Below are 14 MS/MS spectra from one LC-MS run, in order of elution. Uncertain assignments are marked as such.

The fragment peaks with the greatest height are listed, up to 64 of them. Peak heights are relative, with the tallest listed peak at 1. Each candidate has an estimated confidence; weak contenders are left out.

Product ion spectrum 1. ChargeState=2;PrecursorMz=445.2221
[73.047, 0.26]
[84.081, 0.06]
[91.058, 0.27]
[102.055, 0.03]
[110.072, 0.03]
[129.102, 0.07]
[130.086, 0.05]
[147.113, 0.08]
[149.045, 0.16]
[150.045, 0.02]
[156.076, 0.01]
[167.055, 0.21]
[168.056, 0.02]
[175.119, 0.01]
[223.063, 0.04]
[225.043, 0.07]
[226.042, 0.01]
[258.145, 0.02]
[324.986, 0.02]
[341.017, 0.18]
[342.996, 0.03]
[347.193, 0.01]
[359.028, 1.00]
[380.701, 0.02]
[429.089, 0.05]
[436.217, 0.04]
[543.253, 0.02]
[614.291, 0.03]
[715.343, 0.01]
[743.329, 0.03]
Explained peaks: 84.081 (imm(K-NH3)); 102.055 (a1+); 129.102 (y1-H2O+); 130.086 (y1-NH3+); 147.113 (y1+); 258.145 (y2-H2O+); 347.193 (y3+); 380.701 (y6++); 436.217 (p-H2O++); 543.253 (b4+); 614.291 (b5+); 743.329 (b6+)
Candidate peptides:
- ERQEAEK [fairly confident]
Monoisotopic mass: 888.4301 Da | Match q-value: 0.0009 | Species: Homo sapiens

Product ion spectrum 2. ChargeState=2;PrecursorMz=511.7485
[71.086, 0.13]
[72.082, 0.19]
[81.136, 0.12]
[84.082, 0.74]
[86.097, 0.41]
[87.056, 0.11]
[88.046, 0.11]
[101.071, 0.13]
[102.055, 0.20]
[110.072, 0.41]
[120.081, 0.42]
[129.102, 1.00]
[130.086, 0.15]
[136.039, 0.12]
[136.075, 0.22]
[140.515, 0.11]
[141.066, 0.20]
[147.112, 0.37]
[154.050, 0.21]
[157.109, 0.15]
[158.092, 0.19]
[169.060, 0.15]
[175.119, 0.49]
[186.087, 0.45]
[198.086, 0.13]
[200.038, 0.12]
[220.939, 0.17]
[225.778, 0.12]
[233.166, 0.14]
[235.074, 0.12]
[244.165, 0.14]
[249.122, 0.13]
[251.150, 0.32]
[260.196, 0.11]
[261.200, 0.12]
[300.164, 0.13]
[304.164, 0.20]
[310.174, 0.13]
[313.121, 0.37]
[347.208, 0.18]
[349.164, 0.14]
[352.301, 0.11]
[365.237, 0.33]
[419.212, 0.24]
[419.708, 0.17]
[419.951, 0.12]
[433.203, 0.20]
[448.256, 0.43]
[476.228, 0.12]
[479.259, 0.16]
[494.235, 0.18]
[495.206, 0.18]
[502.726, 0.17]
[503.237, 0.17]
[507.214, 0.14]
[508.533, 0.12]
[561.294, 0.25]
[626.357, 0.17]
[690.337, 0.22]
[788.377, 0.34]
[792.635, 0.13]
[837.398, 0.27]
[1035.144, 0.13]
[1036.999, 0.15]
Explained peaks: 84.082 (imm(K-NH3)); 87.056 (imm(N)); 102.055 (imm(E)); 120.081 (imm(F)); 157.109 (y1-H2O+); 158.092 (a2+); 169.060 (b2-NH3+); 175.119 (y1+); 186.087 (b2+); 304.164 (y2+); 419.212 (y6++); 433.203 (y3+); 476.228 (y7++); 503.237 (p-NH3++); 561.294 (y4+); 690.337 (y5+); 837.398 (y6+)
Candidate peptides:
- ANFEKEER [confident]
Monoisotopic mass: 1021.4829 Da | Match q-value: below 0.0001 | Species: Homo sapiens

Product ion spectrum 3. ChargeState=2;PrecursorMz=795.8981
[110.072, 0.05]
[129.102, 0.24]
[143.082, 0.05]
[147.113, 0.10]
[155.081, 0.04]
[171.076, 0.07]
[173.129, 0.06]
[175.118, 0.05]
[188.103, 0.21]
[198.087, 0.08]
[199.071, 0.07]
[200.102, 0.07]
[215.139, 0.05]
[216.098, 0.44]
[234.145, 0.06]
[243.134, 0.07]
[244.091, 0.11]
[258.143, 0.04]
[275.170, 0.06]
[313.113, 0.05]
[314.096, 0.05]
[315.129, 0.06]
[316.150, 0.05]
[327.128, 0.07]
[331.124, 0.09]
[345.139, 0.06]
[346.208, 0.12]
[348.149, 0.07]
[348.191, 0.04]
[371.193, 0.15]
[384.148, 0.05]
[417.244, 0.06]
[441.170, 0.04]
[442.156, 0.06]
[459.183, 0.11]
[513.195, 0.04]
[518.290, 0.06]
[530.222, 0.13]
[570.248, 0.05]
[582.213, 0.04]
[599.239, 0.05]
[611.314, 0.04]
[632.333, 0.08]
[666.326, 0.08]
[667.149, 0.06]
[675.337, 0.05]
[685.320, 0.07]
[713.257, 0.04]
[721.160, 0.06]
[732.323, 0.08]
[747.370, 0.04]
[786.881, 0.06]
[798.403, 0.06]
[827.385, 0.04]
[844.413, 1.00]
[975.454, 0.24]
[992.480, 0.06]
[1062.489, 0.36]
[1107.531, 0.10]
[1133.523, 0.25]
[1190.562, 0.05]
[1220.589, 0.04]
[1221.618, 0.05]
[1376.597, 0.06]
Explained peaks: 110.072 (imm(H)); 129.102 (y1-H2O+); 147.113 (y1+); 215.139 (a2+); 234.145 (y2+); 243.134 (b2+); 348.191 (y3+); 371.193 (b3+); 666.326 (y12-NH3++); 685.320 (y6+); 786.881 (p-H2O++); 798.403 (y7+); 975.454 (y9-NH3+); 992.480 (y9+); 1107.531 (y10+); 1220.589 (y11+)
Candidate peptides:
- LEQIDGHIAEHNSK [confident]
Monoisotopic mass: 1589.7798 Da | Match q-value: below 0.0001 | Species: Homo sapiens

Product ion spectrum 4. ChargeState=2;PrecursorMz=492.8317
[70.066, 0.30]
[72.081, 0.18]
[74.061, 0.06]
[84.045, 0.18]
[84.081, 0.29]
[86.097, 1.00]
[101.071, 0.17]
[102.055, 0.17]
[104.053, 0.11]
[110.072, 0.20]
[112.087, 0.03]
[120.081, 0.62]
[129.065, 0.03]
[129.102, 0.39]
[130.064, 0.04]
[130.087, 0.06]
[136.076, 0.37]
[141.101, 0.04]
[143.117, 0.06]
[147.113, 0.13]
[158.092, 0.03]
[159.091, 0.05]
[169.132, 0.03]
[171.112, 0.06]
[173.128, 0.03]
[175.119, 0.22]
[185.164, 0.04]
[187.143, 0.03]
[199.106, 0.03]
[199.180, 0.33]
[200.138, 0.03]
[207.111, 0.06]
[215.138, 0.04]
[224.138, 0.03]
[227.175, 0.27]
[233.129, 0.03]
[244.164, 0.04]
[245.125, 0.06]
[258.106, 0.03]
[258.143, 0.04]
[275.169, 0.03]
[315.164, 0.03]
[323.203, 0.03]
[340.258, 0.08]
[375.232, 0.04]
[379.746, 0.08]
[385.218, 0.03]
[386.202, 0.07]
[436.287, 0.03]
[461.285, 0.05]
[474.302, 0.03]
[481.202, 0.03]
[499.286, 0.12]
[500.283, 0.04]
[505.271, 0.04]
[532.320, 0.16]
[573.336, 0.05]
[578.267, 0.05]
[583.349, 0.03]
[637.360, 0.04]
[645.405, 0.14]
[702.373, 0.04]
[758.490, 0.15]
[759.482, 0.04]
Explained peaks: 74.061 (imm(T)); 84.081 (imm(K-NH3)); 86.097 (imm(L/I)); 112.087 (imm(R-NH3)); 158.092 (y1-NH3+); 175.119 (y1+); 199.180 (a2+); 227.175 (b2+); 323.203 (y6++); 340.258 (b3+); 379.746 (y7++); 436.287 (y8++); 461.285 (y4+); 532.320 (y5+); 645.405 (y6+); 758.490 (y7+)
Candidate peptides:
- LLLIATGKR [confident]
Monoisotopic mass: 983.6492 Da | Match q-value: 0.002 | Species: Homo sapiens
Likely also present: KADAIFQEGIQQK (3+, m/z 492.60): 147.113 (y1+); 200.138 (b2+); 275.169 (y2+); 315.164 (b3+); 386.202 (b4+); 499.286 (b5+); 573.336 (y5+); 702.373 (y6+)

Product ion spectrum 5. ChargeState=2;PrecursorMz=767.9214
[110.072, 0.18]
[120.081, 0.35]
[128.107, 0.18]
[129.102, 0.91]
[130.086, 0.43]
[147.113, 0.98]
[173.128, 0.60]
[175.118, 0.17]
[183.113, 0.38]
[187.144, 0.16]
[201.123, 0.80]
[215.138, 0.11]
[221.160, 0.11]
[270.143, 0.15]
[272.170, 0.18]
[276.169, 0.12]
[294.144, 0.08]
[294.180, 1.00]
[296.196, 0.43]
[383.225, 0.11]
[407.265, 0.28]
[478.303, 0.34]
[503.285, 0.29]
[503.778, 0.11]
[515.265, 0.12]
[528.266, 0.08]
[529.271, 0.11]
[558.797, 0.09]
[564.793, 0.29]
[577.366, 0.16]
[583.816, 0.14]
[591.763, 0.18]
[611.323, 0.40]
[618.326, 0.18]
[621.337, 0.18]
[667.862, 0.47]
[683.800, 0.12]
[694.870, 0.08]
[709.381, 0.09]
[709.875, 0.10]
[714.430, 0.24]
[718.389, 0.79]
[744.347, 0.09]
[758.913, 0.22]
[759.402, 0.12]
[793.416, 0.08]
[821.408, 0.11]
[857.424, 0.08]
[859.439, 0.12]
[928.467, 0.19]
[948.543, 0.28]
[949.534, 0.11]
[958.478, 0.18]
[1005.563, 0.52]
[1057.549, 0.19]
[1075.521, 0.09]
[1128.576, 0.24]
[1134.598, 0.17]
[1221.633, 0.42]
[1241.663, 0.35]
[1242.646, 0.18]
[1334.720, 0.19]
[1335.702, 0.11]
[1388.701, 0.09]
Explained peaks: 110.072 (imm(H)); 120.081 (imm(F)); 129.102 (y1-H2O+); 130.086 (y1-NH3+); 147.113 (y1+); 173.128 (a2+); 183.113 (b2-H2O+); 187.144 (internal-TL-CO); 201.123 (b2+); 215.138 (internal-TL); 276.169 (y2-H2O+); 294.180 (y2+); 296.196 (b3-H2O+); 383.225 (b4-H2O+); 407.265 (y3+); 478.303 (y4+); 503.285 (y9++); 529.271 (b10++); 558.797 (y10-H2O++); 564.793 (b11++); 577.366 (y5+); 611.323 (y11++); 621.337 (b12++); 667.862 (y12++); 694.870 (b13++); 709.381 (y13-H2O++); 709.875 (y13-NH3++); 714.430 (y6+); 718.389 (y13++); 758.913 (p-H2O++); 759.402 (p-NH3++); 793.416 (a8+); 821.408 (b8+); 948.543 (y8+); 958.478 (b9+); 1005.563 (y9+); 1057.549 (b10+); 1128.576 (b11+); 1134.598 (y10+); 1221.633 (y11+); 1241.663 (b12+); 1334.720 (y12+)
Candidate peptides:
- VTLSEGPHHVALFK [confident]
Monoisotopic mass: 1533.8304 Da | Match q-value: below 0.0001 | Species: Homo sapiens

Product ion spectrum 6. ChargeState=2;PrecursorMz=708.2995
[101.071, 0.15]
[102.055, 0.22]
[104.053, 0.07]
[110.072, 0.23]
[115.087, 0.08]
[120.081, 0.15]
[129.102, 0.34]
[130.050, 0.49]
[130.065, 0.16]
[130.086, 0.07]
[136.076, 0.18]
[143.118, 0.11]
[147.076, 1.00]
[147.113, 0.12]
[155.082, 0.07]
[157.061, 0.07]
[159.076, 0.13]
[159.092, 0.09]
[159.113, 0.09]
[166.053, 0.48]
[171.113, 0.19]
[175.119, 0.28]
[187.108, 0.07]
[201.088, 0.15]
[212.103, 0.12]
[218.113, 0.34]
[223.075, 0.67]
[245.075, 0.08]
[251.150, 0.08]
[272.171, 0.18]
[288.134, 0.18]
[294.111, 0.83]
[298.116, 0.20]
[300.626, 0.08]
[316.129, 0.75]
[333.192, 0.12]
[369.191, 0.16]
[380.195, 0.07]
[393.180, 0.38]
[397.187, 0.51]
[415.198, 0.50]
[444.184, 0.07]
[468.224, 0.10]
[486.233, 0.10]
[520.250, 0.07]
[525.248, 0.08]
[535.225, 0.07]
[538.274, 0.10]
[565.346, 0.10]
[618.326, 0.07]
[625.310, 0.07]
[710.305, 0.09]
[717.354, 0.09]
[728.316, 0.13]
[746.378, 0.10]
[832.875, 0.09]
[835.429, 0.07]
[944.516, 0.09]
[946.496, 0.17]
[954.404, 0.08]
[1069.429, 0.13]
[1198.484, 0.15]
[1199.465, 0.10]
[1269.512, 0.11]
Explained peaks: 101.071 (imm(Q)); 102.055 (imm(E)); 110.072 (imm(H)); 130.050 (y1-NH3+); 147.076 (y1+); 159.092 (imm(W)); 201.088 (y2-NH3+); 218.113 (y2+); 535.225 (b9++); 538.274 (b4+); 625.310 (b5+); 710.305 (b6-H2O+); 728.316 (b6+); 954.404 (b8+); 1069.429 (b9+); 1198.484 (b10+); 1269.512 (b11+)
Candidate peptides:
- LTWHSCPEDEAQ [confident]
Monoisotopic mass: 1414.5823 Da | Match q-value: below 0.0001 | Species: Homo sapiens

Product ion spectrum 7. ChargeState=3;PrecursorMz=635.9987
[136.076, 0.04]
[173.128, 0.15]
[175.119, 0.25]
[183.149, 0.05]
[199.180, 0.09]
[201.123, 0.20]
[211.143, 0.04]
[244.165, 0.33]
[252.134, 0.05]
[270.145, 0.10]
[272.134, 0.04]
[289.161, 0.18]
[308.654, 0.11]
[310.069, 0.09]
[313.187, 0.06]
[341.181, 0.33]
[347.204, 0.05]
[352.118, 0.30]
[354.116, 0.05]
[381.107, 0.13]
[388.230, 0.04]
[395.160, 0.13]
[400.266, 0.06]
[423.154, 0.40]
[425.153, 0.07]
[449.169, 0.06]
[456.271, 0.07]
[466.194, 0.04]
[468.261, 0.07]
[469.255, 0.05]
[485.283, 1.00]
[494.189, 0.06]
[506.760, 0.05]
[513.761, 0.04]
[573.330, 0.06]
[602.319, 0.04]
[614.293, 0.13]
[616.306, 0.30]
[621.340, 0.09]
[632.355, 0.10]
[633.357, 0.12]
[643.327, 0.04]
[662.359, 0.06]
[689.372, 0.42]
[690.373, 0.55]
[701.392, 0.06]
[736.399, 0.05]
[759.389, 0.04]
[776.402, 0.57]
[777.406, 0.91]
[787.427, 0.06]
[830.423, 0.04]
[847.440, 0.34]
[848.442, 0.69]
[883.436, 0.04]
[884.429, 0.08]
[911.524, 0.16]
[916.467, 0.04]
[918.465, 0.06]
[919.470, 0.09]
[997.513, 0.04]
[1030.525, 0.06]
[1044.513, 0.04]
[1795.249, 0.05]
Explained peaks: 136.076 (imm(Y)); 175.119 (y1+); 252.134 (b4-NH3++); 308.654 (y6++); 347.204 (y3+); 506.760 (b10-H2O++); 616.306 (y6+); 621.340 (b5+); 643.327 (y13++); 916.467 (y9-NH3+); 1030.525 (b10+)
Candidate peptides:
- RTYVTPPGTGFLPGDTAR [fairly confident]
Monoisotopic mass: 1904.9745 Da | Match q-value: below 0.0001 | Species: Homo sapiens

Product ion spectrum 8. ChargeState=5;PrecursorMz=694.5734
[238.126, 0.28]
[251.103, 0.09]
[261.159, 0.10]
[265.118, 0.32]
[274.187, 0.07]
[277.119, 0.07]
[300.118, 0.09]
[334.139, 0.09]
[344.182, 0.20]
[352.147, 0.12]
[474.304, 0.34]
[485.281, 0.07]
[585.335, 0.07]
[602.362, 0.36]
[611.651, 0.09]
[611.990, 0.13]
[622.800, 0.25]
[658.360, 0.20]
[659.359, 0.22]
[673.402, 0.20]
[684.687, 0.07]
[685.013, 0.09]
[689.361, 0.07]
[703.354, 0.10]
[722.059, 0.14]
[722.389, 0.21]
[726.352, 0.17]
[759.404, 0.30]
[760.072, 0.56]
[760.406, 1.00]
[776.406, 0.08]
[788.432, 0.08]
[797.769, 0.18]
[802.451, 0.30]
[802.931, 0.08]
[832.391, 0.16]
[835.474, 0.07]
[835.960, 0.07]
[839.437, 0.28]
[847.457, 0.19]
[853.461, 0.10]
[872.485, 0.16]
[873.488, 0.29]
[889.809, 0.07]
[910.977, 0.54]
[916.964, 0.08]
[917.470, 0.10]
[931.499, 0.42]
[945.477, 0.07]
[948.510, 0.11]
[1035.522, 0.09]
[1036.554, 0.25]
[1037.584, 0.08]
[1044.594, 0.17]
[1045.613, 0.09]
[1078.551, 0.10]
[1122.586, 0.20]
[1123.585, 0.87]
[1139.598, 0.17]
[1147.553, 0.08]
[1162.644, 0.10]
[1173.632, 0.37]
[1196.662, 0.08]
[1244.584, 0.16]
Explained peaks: 274.187 (y2+); 474.304 (y4+); 585.335 (y5-NH3+); 602.362 (y5+); 673.402 (y6+); 722.059 (b18+++); 722.389 (b18+++ isotope); 760.072 (b19+++); 760.406 (b19+++ isotope); 797.769 (b20+++); 802.451 (y7+); 889.809 (b22+++); 1078.551 (y9+); 1139.598 (b19++); 1173.632 (y10-H2O+)
Candidate peptides:
- LLKELEQNANHPHRIEIQNIFEEAQSLVR [fairly confident]
Monoisotopic mass: 3467.8273 Da | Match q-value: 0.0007 | Species: Homo sapiens
Likely also present: TYSYLTPDLWK (2+, m/z 693.85): 265.118 (b2+); 658.360 (y5+); 759.404 (y6+); 872.485 (y7+); 1122.586 (y9+)

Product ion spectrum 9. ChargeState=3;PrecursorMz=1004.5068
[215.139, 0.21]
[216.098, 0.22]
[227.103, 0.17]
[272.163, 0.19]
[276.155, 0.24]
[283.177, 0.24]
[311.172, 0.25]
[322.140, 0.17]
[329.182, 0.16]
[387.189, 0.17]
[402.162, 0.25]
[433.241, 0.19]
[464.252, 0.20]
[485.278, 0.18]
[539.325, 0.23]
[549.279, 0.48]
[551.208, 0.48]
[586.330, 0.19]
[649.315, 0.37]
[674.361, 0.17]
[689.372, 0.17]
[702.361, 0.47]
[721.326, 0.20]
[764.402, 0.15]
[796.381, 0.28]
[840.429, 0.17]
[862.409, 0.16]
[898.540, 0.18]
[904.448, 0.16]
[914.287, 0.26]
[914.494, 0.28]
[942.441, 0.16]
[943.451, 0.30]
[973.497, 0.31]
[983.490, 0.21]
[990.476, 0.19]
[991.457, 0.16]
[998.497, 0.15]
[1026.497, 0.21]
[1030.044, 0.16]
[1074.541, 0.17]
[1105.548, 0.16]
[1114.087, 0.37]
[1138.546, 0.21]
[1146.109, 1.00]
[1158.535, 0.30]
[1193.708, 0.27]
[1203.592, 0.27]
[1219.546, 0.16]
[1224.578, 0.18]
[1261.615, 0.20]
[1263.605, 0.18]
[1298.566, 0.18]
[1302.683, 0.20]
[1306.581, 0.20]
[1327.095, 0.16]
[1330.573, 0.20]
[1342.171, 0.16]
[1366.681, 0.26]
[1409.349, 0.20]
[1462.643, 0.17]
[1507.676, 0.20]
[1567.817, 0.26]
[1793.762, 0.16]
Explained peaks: 272.163 (b3+); 276.155 (y2+); 311.172 (b4-H2O+); 322.140 (internal-TGY); 329.182 (b4+); 402.162 (internal-ETGN); 721.326 (b7+); 998.497 (p-H2O+++); 1074.541 (y9-NH3+); 1146.109 (y20++); 1203.592 (y21++); 1219.546 (b12+); 1342.171 (y23++); 1366.681 (y11+)
Candidate peptides:
- AVTGYNDPETGNIISLFQAM[Oxidation]NKELIEK [fairly confident]
Monoisotopic mass: 3010.4958 Da | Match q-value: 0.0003 | Species: Homo sapiens

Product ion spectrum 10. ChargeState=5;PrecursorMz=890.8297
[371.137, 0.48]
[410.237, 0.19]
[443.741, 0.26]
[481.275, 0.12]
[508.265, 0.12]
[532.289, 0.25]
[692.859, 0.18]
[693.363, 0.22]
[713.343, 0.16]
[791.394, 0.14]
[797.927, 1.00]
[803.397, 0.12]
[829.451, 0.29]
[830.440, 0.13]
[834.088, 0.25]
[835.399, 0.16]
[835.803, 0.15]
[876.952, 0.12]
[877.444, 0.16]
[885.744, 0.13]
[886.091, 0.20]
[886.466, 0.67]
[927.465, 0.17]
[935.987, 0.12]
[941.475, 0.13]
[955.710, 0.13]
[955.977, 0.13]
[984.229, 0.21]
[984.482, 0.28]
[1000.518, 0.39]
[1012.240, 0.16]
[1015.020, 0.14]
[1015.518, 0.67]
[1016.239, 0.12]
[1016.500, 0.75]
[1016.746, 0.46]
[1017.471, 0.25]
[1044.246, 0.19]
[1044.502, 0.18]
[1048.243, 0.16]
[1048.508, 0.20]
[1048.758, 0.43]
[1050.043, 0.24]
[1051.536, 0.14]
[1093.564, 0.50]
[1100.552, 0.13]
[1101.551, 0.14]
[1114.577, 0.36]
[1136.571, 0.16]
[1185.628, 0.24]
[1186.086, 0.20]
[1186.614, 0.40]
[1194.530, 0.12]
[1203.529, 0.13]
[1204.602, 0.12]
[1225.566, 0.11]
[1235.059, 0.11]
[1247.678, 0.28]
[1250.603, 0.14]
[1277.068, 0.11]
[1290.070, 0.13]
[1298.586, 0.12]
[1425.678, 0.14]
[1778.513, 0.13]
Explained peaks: 371.137 (b3-H2O+); 410.237 (internal-PLAQ); 443.741 (y8++); 481.275 (internal-PLAQA); 508.265 (y9++); 532.289 (y15+++); 692.859 (y13++); 693.363 (y13++ isotope); 797.927 (y15++); 803.397 (y23+++); 829.451 (y7+); 876.952 (y17++); 886.466 (y8+); 1015.518 (y9+); 1050.043 (y20++); 1100.552 (y21++); 1114.577 (y10+); 1185.628 (y11+); 1203.529 (b21-NH3++); 1204.602 (y23++); 1277.068 (b22-NH3++)
Candidate peptides:
- EMQENDASMRDVVFNYLHATAFQGTPLAQAVEGPSENVRK [fairly confident]
Monoisotopic mass: 4449.1118 Da | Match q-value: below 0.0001 | Species: Homo sapiens

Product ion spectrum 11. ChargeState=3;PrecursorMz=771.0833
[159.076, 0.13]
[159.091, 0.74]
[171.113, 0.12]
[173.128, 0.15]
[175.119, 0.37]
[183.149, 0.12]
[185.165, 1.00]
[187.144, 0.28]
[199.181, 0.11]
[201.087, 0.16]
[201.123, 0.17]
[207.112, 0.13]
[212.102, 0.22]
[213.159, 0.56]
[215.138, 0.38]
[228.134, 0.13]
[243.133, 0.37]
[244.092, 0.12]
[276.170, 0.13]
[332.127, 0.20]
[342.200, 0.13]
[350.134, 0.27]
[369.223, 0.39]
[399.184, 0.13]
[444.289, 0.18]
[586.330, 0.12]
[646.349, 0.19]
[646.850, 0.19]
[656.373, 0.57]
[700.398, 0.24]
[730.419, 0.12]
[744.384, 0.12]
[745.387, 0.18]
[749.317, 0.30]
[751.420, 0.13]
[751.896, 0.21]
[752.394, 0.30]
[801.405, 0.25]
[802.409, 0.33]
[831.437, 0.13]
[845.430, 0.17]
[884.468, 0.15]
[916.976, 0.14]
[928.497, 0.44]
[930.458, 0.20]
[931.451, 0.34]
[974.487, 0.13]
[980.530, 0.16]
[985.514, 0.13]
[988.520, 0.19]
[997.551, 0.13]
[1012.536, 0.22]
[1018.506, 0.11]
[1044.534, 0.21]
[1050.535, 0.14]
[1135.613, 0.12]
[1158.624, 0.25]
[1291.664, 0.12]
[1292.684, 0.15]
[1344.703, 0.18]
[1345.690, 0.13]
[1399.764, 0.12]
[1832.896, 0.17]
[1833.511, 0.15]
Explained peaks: 159.091 (imm(W)); 185.165 (a2+); 213.159 (b2+); 342.200 (b3+); 399.184 (internal-PTEA); 928.497 (y17++); 985.514 (y18++); 988.520 (y8+); 1158.624 (y10+)
Candidate peptides:
- VIENPTEALSVAVEEGLAWRK [fairly confident]
Monoisotopic mass: 2310.2220 Da | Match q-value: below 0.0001 | Species: Homo sapiens
Likely also present: SDFFLEGPFMPPR (2+, m/z 770.37): 175.119 (y1+); 350.134 (b3+); 369.223 (y3+); 744.384 (y6+); 801.405 (y7+)

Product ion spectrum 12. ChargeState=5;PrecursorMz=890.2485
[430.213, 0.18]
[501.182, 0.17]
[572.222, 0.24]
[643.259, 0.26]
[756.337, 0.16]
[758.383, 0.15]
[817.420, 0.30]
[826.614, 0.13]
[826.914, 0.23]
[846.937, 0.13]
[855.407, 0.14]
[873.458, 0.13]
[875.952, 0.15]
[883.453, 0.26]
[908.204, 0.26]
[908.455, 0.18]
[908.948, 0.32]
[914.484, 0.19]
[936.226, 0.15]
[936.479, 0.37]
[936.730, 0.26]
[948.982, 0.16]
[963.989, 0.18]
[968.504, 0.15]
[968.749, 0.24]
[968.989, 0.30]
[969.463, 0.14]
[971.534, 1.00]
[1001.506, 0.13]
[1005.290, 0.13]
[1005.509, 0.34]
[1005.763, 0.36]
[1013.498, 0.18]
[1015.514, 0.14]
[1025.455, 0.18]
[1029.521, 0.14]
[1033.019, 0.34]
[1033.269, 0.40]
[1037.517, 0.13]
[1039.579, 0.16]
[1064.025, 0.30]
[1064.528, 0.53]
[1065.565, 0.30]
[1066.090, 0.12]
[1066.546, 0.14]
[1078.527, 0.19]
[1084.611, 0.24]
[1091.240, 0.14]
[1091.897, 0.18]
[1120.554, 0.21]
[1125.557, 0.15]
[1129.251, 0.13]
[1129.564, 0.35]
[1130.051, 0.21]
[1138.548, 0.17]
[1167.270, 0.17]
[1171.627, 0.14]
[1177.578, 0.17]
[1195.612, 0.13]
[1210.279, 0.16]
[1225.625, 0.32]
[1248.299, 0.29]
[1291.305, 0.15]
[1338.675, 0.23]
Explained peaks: 430.213 (b4+); 758.383 (y13++); 817.420 (y21+++); 826.914 (y14++); 883.453 (y15++); 908.455 (y8-NH3+); 948.982 (y16++); 1013.498 (y17++); 1015.514 (y26+++); 1064.025 (y18++); 1064.528 (y18++ isotope); 1091.240 (y28+++); 1120.554 (y19++); 1167.270 (y30+++); 1210.279 (y31+++); 1225.625 (y21++); 1338.675 (y23++)
Candidate peptides:
- MAVQFELEDLNLRPDPEPLLTEMIHEAAYRENTVGLHR [fairly confident]
Monoisotopic mass: 4446.2100 Da | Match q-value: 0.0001 | Species: Homo sapiens

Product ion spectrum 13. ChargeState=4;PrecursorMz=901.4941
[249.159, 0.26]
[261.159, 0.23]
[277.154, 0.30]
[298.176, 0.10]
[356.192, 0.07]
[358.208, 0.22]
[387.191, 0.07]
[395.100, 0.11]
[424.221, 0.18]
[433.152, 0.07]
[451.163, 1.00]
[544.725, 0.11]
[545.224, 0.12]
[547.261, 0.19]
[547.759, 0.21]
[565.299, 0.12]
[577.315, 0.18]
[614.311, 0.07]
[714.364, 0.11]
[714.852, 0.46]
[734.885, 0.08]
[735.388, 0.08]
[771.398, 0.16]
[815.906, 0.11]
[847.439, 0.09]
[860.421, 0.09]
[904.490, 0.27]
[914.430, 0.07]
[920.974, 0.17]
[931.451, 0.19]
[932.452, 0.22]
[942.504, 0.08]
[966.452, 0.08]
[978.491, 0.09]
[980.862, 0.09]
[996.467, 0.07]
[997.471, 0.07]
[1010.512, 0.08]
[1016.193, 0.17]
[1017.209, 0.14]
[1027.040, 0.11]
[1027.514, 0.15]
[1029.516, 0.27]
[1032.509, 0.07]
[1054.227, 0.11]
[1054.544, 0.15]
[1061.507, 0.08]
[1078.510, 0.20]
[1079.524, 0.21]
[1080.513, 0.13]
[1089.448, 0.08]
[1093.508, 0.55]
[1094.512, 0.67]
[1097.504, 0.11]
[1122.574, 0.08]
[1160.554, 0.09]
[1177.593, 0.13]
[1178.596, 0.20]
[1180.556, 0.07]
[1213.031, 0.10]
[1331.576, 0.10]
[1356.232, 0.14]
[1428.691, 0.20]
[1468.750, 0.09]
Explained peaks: 249.159 (a2+); 261.159 (y3+); 277.154 (b2+); 358.208 (y4+); 424.221 (b3+); 565.299 (y17+++); 734.885 (y15++); 735.388 (y15++ isotope); 847.439 (y17++); 904.490 (y27+++); 1122.574 (y22++); 1356.232 (y27++)
Candidate peptides:
- YLFLQNLPSALVSHVLNPQPGEKILDLCAAPGGK [tentative]

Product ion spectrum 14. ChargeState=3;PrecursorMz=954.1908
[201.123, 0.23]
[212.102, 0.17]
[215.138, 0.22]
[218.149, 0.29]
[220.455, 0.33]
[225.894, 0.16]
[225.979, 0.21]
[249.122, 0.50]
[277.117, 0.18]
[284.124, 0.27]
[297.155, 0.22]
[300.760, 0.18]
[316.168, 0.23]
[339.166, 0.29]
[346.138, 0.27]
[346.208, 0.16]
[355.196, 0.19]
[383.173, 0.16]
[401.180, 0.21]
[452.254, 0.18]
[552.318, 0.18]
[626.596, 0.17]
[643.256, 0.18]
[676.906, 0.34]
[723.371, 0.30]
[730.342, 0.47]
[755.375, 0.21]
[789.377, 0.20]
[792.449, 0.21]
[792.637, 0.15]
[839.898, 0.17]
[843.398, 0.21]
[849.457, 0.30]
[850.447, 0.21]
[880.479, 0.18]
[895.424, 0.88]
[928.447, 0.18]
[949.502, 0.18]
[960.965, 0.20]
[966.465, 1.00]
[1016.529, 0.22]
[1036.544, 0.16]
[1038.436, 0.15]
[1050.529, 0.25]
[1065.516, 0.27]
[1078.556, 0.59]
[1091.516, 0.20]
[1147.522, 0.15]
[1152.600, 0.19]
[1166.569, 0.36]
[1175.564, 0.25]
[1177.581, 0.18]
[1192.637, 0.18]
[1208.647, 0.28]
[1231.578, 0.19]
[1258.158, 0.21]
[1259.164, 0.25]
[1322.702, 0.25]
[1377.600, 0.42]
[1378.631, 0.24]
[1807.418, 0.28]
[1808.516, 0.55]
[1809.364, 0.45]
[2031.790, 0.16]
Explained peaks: 201.123 (y2-NH3+); 218.149 (y2+); 346.208 (y3+); 676.906 (b11++); 849.457 (b14++); 949.502 (y8+); 1050.529 (y9+); 1078.556 (b18++); 1208.647 (b20++)
Candidate peptides:
- RLLLPLFREVDMVDITEDFLVQAK [fairly confident]
Monoisotopic mass: 2859.5568 Da | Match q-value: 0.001 | Species: Homo sapiens

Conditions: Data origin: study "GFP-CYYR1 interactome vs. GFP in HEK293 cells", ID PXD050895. The sample material stems from Homo sapiens. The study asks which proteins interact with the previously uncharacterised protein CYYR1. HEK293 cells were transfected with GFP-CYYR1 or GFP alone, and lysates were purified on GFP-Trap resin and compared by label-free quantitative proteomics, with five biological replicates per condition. enzyme=trypsin. Acquisition details: instrument Q Exactive HF-X, fragmentation HCD.